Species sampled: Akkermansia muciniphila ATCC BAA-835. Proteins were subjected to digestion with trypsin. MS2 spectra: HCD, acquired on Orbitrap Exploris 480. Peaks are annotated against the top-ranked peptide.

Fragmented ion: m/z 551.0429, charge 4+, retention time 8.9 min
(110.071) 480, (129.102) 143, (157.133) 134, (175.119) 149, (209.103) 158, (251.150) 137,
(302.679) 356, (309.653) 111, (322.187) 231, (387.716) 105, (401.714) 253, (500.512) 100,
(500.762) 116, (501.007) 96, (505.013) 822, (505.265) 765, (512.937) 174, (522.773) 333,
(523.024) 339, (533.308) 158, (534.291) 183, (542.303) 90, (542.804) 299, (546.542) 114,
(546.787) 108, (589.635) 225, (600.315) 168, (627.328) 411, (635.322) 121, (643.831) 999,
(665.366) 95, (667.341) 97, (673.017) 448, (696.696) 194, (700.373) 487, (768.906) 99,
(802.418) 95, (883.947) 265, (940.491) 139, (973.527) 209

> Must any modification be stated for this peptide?
No reportable modification.

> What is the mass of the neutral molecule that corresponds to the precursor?
It comes to 2200.142 Da, via (m/z − 1.00728) × 4.

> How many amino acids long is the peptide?
Number of residues: 19.

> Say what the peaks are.
175.119: y1 +R, 302.679: y5++, 600.315: y10++, 643.831: y11++ +S, 700.373: y12++ +L, 768.906: y13++ +H, 512.937: y13+++, 883.947: y15++ +TE, 589.635: y15+++, 940.491: y16++ +L, 627.328: y16+++, 673.017: y17+++ +H, 505.013: y17++++, 696.696: y18+++ +A, 522.773: y18++++, 322.187: b3 +IAH, 665.366: b6 +LTE, 802.418: b7 +H, 401.714: b7++, 635.322: y11-NH3++, 157.133: a2, 546.542: parent-H2O++++, 546.787: parent-NH3++++, 209.103: int(AH), 251.150: int(HL), 110.071: H immonium, 505.265: y17++++ isotope, 523.024: y18++++ isotope

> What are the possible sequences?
{"IAHLTEHLSTNKHDVSSRR": 0.99}